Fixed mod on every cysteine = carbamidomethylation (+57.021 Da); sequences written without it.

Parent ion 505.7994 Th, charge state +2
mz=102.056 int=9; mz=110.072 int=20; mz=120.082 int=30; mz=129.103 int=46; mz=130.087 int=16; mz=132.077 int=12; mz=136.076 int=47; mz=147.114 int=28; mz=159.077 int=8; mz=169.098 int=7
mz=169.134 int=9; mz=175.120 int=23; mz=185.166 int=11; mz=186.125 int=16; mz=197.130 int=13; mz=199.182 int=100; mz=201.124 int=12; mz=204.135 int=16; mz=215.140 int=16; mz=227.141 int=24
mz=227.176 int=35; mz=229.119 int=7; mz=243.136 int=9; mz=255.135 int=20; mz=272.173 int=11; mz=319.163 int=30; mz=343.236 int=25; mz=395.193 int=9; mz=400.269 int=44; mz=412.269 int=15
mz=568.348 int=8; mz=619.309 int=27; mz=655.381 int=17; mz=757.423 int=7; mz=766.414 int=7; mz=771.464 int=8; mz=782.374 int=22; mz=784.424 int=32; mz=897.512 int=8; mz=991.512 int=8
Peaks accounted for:
- 102.056: immonium E
- 129.103: y1-18
- 130.087: y1-17
- 147.114: y1
- 199.182: a2
- 227.176: b2
- 343.236: y3
- 568.348: y6
- 655.381: y7
- 766.414: y8-18
- 784.424: y8
- 897.512: y9
Possible peptides: {"LLESGPAPVK": 0.99}
Modified residues: none
Formula: C46H79N11O14
Calculated mass: 1009.5808 Da
Precursor mass error: +3.4 ppm
Matched intensity: 41%
Cleavages seen: 6 of 9
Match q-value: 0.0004
Taxon: Candida albicans
Measured neutral mass: 1009.584 Da

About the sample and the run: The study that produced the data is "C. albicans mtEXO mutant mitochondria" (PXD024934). The sample under study is from Candida albicans. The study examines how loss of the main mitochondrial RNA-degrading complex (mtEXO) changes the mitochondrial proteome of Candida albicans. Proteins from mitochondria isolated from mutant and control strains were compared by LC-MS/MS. Experimental condition: material: isolated mitochondria; extract: FASP trypsin digest. The sample was digested using trypsin. MS instrument: LTQ Orbitrap Elite | fragmentation: HCD.